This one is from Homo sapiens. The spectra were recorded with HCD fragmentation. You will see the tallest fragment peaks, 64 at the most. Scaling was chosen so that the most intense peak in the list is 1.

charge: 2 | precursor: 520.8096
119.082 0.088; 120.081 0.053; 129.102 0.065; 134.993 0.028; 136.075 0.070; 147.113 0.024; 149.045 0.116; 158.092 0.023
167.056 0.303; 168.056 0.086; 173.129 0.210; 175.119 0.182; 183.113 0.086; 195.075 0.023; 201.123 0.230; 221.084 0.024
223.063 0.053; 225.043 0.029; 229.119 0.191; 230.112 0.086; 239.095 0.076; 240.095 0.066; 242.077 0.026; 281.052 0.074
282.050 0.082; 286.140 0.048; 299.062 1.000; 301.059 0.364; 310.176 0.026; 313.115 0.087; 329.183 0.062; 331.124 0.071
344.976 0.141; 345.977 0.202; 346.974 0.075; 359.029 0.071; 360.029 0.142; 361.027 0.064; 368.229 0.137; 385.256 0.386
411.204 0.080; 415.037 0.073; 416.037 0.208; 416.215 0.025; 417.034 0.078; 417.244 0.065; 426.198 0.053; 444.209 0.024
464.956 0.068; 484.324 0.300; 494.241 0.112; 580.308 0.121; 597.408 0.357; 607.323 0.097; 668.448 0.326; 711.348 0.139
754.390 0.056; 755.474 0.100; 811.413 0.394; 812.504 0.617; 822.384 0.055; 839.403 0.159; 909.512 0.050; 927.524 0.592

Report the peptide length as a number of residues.
It contains 10 residues.

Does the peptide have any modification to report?
Negative.

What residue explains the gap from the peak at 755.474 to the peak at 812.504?
Gap of 57.030 observed, consistent with residue mass 57.021 for glycine (G).

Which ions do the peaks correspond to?
158.092 [y1-NH3]; 175.119 [y1]; 201.123 [a2]; 229.119 [b2]; 286.140 [b3]; 329.183 [int(GSAL)]; 331.124 [int(DGSA)]; 368.229 [y3-NH3]; 385.256 [y3]; 416.215 [a5]; 426.198 [b5-H2O]; 444.209 [b5]; 484.324 [y4]; 597.408 [y5]; 668.448 [y6]; 755.474 [y7]; 812.504 [y8]; 909.512 [y9-H2O]; 927.524 [y9]

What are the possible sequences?
IDGSALVPLR [very strong]

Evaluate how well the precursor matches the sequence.
Compared with the calculated m/z (520.8086), the error amounts to +2.0 ppm.

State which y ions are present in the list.
y1, y3, y4, y5, y6, y7, y8 and y9.

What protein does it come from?
Interactor protein for cytohesin exchange factors 1 (IPCEF1, Q8WWN9), residues 7 to 16 (not unique: other genes encoding it, 1).